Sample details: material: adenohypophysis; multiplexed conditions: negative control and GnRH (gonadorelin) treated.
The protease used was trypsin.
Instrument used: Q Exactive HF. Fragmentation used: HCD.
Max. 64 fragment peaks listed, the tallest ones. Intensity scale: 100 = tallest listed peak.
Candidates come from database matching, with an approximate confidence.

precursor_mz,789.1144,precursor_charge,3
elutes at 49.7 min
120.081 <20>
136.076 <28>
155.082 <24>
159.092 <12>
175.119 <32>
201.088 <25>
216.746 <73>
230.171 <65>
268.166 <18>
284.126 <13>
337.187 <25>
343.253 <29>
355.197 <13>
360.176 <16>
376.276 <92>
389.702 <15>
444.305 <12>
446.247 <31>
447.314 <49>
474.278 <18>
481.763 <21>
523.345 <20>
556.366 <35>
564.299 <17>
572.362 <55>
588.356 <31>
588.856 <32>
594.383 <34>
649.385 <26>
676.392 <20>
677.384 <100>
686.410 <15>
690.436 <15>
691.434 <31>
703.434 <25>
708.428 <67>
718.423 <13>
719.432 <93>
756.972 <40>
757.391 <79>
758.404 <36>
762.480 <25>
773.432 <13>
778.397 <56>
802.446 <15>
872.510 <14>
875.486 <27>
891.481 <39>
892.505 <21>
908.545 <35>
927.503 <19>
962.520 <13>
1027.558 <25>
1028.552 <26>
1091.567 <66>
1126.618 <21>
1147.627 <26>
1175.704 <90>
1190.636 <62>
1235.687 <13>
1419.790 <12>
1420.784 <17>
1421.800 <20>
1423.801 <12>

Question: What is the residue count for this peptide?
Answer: The peptide has 19 residues.

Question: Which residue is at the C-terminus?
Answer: The residue is lysine (K).

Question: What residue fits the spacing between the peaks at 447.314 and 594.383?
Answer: The peaks are 147.069 apart, matching phenylalanine (F) with residue mass 147.068.

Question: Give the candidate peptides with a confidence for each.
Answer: [TMT6plex]-SLM[Oxidation]SGGLAEVPGLSINFAK[TMT6plex]
Estimated confidence: confident, 99%

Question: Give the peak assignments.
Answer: 120.081 -> imm(F); 230.171 -> intact tag; 268.166 -> PGL internal; 355.197 -> PGLS internal; 376.276 -> y1; 447.314 -> y2; 588.356 -> y9^2; 588.856 -> y9^2 13C; 594.383 -> y3; 708.428 -> y4; 778.397 -> b6; 891.481 -> b7; 908.545 -> y6; 962.520 -> b8; 1091.567 -> b9; 1175.704 -> y9; 1190.636 -> b10

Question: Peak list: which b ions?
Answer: b6, b7, b8, b9 and b10.